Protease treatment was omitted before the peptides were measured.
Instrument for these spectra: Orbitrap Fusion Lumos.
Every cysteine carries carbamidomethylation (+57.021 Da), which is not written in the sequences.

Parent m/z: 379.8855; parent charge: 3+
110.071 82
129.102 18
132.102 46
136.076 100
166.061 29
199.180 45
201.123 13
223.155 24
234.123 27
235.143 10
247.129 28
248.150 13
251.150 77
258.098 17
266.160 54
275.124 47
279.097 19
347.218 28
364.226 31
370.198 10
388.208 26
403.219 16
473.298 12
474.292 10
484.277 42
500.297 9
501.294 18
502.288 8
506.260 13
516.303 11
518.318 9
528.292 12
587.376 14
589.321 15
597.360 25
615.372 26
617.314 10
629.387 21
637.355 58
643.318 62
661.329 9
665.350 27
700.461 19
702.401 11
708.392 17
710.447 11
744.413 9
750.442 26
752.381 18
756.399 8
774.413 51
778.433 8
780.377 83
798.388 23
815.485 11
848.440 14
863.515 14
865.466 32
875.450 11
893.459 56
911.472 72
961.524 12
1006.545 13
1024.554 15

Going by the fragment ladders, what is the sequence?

Precursor at m/z 379.8855 and 3+, hence neutral mass 1136.635 Da.

The y series goes from the C-terminus, and its starting value is water plus a proton (19.018):
y1 132.102: +113.084 = L/I
y2 247.129: +115.027 = D
y 637.355: +390.226 = an unresolved gap
y 774.413: +137.058 = H
y 911.472: +137.059 = H
y 1024.554: +113.082 = L/I
Delta mass, final y ion to intact peptide (MH+): 113.09 = L/I

Beginning at a proton (1.007), read the b ions from the N-terminus:
b 501.294: +500.287 = an unresolved gap
b 629.387: +128.093 = K
b 1006.545: +377.158 = an unresolved gap
From the final b ion to the whole peptide (MH+ minus water): 113.09 = L/I

Given the precursor mass, the b ion at 629.387 and the y ion at 247.129 break bonds that are 262.13 apart: a gap that may be V + Y (this step gives no order)

These singly charged ions give only part of the sequence: LLHHK<262.13>DL. I and L are not distinguished.

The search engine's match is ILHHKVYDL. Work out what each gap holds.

- VY: calculated 262.132, observed 262.13
The peptide's calculated mass is 1136.634 Da.

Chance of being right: 0.99
Labelled peaks:
136.076	imm(Y)
110.071	imm(H)
251.150	b4++
911.472	y7
637.355	y5
893.459	y7-H2O
266.160	int(HK)
774.413	y6
275.124	int(HH)
132.102	y1
199.180	a2
247.129	y2
388.208	int(LHH)
629.387	b5
279.097	int(YD)
501.294	b4
403.219	int(HHK)
1024.554	y8
506.260	int(KVYD)
1006.545	b8
528.292	int(HKVY)
473.298	a4
710.447	b6-H2O
516.303	int(LHHK)
502.288	int(HHKV)
756.399	y6-H2O